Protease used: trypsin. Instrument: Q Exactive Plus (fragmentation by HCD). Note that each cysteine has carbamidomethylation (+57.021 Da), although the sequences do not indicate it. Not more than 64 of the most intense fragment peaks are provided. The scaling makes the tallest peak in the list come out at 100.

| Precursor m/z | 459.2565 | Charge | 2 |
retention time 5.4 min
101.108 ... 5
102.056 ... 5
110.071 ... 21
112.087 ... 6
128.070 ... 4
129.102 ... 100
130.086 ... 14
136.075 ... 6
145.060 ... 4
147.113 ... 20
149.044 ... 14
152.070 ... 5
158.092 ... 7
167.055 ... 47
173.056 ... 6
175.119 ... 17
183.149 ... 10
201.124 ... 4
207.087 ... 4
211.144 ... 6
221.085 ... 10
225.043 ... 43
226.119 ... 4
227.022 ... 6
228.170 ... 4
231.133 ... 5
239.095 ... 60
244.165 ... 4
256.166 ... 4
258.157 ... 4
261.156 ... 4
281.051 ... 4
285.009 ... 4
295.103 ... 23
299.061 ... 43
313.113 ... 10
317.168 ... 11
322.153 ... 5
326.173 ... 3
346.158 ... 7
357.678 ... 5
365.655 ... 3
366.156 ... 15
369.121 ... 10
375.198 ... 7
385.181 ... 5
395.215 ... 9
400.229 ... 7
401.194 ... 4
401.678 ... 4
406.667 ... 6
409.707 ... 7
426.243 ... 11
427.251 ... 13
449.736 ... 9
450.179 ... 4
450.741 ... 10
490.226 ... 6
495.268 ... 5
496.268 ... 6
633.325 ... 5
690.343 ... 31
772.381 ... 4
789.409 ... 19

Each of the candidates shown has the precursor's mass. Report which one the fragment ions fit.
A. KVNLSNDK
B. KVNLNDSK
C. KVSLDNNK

Candidate C. Compare the matched b and y ions: 5 for A, 5 for B and 7 for C.

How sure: secure, 99%
Annotation: {"a1": 101.108, "y1-H2O": 129.102, "y1-NH3": 130.086, "y1": 147.113, "b2-NH3": 211.144, "b2": 228.170, "y2": 261.156, "y3": 375.198, "precursor-NH3²⁺": 450.741, "y4": 490.226, "y6": 690.343, "y7-NH3": 772.381, "y7": 789.409}